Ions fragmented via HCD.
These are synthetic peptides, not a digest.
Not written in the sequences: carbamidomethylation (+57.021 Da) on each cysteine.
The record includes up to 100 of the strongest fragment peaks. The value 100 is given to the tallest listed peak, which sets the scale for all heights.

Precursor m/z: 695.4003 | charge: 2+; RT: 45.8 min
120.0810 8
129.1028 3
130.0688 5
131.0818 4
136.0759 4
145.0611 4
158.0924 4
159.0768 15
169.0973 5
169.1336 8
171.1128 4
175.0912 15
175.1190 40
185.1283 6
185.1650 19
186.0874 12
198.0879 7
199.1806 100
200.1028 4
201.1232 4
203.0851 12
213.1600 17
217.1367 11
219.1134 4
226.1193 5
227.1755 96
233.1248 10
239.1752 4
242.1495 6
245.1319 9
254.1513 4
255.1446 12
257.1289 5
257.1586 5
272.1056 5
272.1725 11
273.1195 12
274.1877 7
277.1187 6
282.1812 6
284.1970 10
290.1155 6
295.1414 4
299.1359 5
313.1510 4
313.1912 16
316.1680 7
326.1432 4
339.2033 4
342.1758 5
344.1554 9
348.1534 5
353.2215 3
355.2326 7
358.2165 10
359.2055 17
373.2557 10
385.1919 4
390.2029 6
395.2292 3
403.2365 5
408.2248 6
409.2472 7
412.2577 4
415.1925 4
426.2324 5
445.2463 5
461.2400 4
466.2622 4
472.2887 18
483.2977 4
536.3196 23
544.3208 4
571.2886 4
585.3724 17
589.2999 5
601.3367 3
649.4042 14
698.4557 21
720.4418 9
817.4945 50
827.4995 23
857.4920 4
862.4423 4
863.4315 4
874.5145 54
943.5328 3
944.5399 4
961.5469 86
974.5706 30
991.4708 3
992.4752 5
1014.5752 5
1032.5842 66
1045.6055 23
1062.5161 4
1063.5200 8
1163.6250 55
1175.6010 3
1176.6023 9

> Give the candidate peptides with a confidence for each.
LLMASGPALYVVR (confident)

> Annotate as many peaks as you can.
m/z 136.08: immonium Y
m/z 145.06: int SG
m/z 158.09: y1-NH3
m/z 169.10: int PA
m/z 175.09: int MA-CO
m/z 175.12: y1
m/z 185.13: int AL
m/z 199.18: a2
m/z 203.09: int MA
m/z 217.14: int LM-CO
m/z 226.12: int GPA
m/z 227.18: b2
m/z 245.13: int LM
m/z 257.16: y2-NH3
m/z 272.11: int MAS-H2O
m/z 274.19: y2
m/z 282.18: int PAL
m/z 290.12: int MAS
m/z 313.15: int ASGP
m/z 316.17: int LMA
m/z 339.20: int GPAL
m/z 358.22: b3
m/z 373.26: y3
m/z 409.25: y7²⁺
m/z 445.25: int PALY
m/z 536.32: y4
m/z 649.40: y5
m/z 720.44: y6
m/z 817.49: y7
m/z 857.49: y8-NH3
m/z 874.51: y8
m/z 943.53: y9-H2O
m/z 944.54: y9-H2O 13C
m/z 961.55: y9
m/z 1014.58: y10-H2O
m/z 1032.58: y10
m/z 1163.63: y11
Likely also present: ASGQAFELILSPR (2+, m/z 694.88): b2 159.08, y2 272.17, b4 344.16, y3 359.21, b5 415.19, y4 472.29, y5 585.37, y6 698.46, y7 827.50, y8 974.57, y9 1045.61